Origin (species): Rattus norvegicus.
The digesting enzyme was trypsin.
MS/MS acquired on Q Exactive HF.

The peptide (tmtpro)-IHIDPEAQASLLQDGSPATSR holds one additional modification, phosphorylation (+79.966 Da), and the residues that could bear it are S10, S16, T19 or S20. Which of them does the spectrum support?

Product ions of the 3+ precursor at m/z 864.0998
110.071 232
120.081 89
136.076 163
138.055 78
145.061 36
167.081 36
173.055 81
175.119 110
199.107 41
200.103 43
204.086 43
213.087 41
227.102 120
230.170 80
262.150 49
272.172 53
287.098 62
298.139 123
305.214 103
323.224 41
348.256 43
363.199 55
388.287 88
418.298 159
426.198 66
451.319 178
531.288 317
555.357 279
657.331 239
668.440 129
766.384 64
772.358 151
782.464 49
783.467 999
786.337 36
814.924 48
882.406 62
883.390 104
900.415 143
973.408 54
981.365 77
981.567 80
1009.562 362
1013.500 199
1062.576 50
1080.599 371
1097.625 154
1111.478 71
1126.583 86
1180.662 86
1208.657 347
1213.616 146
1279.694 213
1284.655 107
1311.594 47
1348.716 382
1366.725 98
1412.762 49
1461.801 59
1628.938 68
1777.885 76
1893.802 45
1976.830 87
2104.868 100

Site = S16; peptide = (tmtpro)-IHIDPEAQASLLQDGS(ph)PATSR. Putting the modification on S16 matches y3 at 363.199 and y5 at 531.288; putting it on T19 does not. S16 fits y2 at 262.150, y3 at 363.199 and y5 at 531.288; the alternative, S20, fails to. S16, not S10, is consistent with y10 at 1111.478 and b10 at 1366.725.

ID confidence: 99%
Fragment assignments: Imm-H at 110.07; internal DG-CO at 145.06; internal DG at 173.06; y1 at 175.12; internal PE-CO at 199.11; internal AQ at 200.10; internal DP at 213.09; internal PE at 227.10; y2 at 262.15; internal PEA at 298.14; intact tag at 305.21; y3 at 363.20; b1 at 418.30; internal PEAQ at 426.20; y5 at 531.29; b2 at 555.36; y7-H3PO4 at 657.33; b3 at 668.44; y8-H3PO4 at 772.36; b4 at 783.47; y9-H3PO4 at 900.42; y9-NH3 at 981.37; a6 at 981.57; b6 at 1009.56; y10-H3PO4 at 1013.50; b7 at 1080.60; y10 at 1111.48; y11-H3PO4 at 1126.58; a8 at 1180.66; b8 at 1208.66; y12-H3PO4 at 1213.62; b9 at 1279.69; y13-H3PO4 at 1284.66; y12 at 1311.59; b10-H2O at 1348.72; b10 at 1366.73; b11-H2O at 1461.80